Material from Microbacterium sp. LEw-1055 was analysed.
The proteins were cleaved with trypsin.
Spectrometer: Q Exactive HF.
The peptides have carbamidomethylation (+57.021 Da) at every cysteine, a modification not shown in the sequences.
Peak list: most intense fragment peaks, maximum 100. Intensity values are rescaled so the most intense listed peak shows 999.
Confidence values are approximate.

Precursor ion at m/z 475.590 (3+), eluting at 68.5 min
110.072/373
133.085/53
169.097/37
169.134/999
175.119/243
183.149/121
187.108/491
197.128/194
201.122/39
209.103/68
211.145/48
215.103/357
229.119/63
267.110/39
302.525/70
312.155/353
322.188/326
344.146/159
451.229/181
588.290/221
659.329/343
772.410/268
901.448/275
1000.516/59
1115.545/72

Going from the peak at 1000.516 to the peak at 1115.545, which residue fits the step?
The gap equals 115.029 and corresponds to aspartate (D), which has a residue mass of 115.027.

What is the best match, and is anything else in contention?
IPVDVELAHEFR
Match confidence: 95%
Runners-up: VPVEVELAHEFR (prob. 5%)
More than one sequence is compatible with the scan.

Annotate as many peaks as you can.
175.119 y(1)
322.188 y(2)
451.229 y(3)
588.290 y(4)
659.329 y(5)
772.410 y(6)
901.448 y(7)
1000.516 y(8)
1115.545 y(9)
211.145 b(2)
183.149 a(2)
169.134 PV-CO internal
187.108 VD-CO internal
197.128 PV internal
201.122 VE-CO internal
209.103 AH internal
215.103 VD internal
229.119 VE internal
267.110 HE internal
312.155 PVD internal
344.146 DVE internal
110.072 imm H